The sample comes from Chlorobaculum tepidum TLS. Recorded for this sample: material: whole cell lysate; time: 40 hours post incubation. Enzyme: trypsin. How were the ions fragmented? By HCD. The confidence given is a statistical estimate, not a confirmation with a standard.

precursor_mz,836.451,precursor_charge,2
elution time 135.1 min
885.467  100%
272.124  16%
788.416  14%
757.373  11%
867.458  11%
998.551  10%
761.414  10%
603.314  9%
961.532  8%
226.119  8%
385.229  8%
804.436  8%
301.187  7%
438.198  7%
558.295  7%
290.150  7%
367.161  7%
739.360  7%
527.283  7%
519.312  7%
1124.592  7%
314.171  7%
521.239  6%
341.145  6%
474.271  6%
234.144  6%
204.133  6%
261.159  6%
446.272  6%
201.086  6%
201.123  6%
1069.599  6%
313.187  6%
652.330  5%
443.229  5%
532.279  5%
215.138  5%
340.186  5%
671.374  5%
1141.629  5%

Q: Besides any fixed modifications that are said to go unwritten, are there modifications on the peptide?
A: The answer is no.

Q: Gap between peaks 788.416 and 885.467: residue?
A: The match is proline (P): gap 97.051, residue mass 97.053.

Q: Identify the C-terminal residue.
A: Lysine, written K.

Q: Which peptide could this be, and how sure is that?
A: AAELFAALPPGDATLSK - 0.99

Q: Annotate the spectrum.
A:
| m/z | ion |
|---|---|
| 234.144 | y2 |
| 519.312 | y5 |
| 788.416 | y8 |
| 885.467 | y9 |
| 998.551 | y10 |
| 272.124 | b3 |
| 532.279 | b5 |
| 603.314 | b6 |
| 867.458 | y9-18 |
| 201.086 | int(AE) |
| 215.138 | int(TL) |
| 261.159 | int(LF) |
| 290.150 | int(FAA) |
| 314.171 | int(AEL) |
| 341.145 | int(PGDA) |
| 367.161 | int(PPGD) |
| 438.198 | int(PPGDA) |
Likely co-fragmented peptide: VTEDSADTSVNTYYSIDSIASIR (3+), giving b2 201.123, y4 446.272, y7 761.414, y9 961.532, y10 1124.592